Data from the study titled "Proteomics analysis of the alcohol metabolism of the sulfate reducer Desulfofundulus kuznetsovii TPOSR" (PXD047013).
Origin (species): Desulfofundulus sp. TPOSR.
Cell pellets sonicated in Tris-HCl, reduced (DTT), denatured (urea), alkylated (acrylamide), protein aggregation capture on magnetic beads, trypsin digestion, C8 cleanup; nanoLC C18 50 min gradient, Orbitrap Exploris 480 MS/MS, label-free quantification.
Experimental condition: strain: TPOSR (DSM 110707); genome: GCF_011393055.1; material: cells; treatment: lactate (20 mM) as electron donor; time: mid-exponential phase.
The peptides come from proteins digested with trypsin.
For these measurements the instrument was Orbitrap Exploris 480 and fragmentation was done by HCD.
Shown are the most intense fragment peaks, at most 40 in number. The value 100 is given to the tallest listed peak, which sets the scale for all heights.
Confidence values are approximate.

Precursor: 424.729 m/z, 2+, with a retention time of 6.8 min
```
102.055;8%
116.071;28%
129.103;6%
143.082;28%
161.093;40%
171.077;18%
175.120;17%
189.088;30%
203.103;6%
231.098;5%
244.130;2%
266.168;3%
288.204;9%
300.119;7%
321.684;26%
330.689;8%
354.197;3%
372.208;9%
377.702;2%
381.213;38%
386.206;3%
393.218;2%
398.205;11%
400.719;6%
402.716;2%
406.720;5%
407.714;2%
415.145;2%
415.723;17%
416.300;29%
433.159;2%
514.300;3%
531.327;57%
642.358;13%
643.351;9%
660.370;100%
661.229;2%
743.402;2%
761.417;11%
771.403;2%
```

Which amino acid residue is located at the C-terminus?
Arginine, R.

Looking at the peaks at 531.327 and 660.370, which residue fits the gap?
Subtraction gives 129.043, which matches the residue mass of glutamate (E) (129.043).

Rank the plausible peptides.
#1 STEDKIR - confident, 99%

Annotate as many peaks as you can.
y5 at 660.37, y4 at 531.33, a2 at 161.09, y6^2+ at 381.21, b2 at 189.09, y3 at 416.30, y5-H2O^2+ at 321.68, b2-H2O at 171.08, y1 at 175.12, p-H2O^2+ at 415.72, y5-H2O at 642.36, y6 at 761.42, y2 at 288.20, y6-H2O^2+ at 372.21, E immonium at 102.06, y5^2+ at 330.69, b3-H2O at 300.12, internal-TE-CO at 203.10, internal-TE at 231.10, y4-NH3 at 514.30, y4^2+ at 266.17, b4 at 433.16, internal-DK at 244.13, y6-H2O at 743.40, b4-H2O at 415.15